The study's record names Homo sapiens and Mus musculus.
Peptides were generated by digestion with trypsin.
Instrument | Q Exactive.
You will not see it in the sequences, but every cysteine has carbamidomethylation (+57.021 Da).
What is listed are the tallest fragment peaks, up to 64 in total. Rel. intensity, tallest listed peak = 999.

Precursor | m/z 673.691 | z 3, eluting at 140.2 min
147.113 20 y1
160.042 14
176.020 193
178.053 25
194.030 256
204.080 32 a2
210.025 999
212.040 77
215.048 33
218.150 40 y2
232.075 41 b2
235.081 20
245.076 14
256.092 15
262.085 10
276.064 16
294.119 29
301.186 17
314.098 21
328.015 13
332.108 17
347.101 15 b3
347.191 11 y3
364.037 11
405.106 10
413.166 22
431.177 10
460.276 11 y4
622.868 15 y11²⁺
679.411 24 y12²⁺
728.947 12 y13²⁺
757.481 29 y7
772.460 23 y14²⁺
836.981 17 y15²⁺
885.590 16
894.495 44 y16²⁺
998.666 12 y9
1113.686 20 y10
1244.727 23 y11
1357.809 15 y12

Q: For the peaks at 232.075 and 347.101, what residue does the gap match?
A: The observed gap, 115.026, agrees with the residue mass of aspartate (D), 115.027.

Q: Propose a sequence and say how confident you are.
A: ACDESVLMDLKALLLEAK
Conf.: 0.99
Competing matches: none in contention

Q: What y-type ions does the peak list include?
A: y1, y2, y3, y4, y7, y9, y10, y11, y12, y13, y14, y15 and y16.